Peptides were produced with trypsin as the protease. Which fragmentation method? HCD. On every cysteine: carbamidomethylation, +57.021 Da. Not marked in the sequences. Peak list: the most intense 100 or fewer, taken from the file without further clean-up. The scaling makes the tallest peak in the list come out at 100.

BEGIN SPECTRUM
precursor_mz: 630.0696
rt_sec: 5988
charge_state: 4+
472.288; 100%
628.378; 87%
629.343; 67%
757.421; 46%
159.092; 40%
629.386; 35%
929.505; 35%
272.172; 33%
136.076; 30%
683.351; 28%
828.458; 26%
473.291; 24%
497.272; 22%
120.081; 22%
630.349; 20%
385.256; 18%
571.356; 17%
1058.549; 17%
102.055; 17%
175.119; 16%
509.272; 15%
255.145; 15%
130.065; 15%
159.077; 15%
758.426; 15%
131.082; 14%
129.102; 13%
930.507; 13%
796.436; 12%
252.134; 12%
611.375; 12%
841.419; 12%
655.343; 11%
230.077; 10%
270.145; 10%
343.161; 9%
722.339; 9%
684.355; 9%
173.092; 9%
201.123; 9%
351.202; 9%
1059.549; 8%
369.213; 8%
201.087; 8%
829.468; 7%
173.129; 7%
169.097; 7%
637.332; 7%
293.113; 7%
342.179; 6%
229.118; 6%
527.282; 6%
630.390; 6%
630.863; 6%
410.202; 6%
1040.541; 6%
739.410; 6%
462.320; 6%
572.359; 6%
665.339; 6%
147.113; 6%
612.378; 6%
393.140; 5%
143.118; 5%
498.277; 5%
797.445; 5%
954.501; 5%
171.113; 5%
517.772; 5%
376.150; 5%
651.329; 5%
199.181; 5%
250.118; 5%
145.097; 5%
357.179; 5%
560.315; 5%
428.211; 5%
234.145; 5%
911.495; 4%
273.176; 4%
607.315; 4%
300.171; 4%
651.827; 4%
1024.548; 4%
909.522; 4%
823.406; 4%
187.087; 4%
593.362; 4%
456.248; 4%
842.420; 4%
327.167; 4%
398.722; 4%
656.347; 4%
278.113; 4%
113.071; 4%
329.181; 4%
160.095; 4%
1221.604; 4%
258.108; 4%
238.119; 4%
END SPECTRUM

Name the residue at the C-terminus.
Arginine, symbol R.

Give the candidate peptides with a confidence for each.
ASPATVQWLLDNYETAEGVSLPR
P(correct): 99%
Other possibilities: none close

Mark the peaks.
102.055 [immonium E], 131.082 [a2+], 136.076 [immonium Y], 145.097 [int AT-CO], 159.077 [b2+], 159.092 [immonium W], 160.095 [immonium W isotope], 169.097 [int PA], 173.092 [int AT], 173.129 [int TV-CO], 175.119 [y1+], 201.087 [int AE], 201.123 [int TV], 229.118 [int LD], 230.077 [int DN], 238.119 [b3-H2O+], 250.118 [int NY-CO], 252.134 [int PAT-H2O], 255.145 [y2-NH3+], 258.108 [int AEG], 270.145 [int PAT], 272.172 [y2+], 273.176 [y2+ isotope], 278.113 [int NY], 293.113 [int YE], 300.171 [int WL], 327.167 [b4+], 329.181 [int TVQ], 343.161 [int LDN], 357.179 [int SPAT], 369.213 [int PATV], 385.256 [y3+], 393.140 [int DNY], 410.202 [b5-H2O+], 428.211 [b5+], 456.248 [y9-H2O++], 472.288 [y4+], 473.291 [y4+ isotope], 497.272 [int PATVQ], 498.277 [int PATVQ isotope], 509.272 [b6-H2O+], 527.282 [b6+], 571.356 [y5+], 572.359 [y5+ isotope], 628.378 [y6+], 629.386 [y6+ isotope], 630.390 [y6+ 2nd isotope], 637.332 [b7-H2O+], 655.343 [b7+], 656.347 [b7+ isotope], 683.351 [int PATVQW], 684.355 [int PATVQW isotope], 739.410 [y7-H2O+], 757.421 [y7+], 758.426 [y7+ isotope], 823.406 [b8-H2O+], 828.458 [y8+], 829.468 [y8+ isotope], 841.419 [b8+], 842.420 [b8+ isotope], 911.495 [y9-H2O+], 929.505 [y9+], 930.507 [y9+ isotope], 954.501 [b9+], 1040.541 [y10-H2O+], 1058.549 [y10+], 1059.549 [y10+ isotope], 1221.604 [y11+]

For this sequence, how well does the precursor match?
The computed m/z is 630.0710; the error is therefore -2.2 ppm.

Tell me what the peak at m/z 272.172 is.
The ion at m/z 272.172 is y2+, corresponding to the last 2 residues (PR), charge 1+.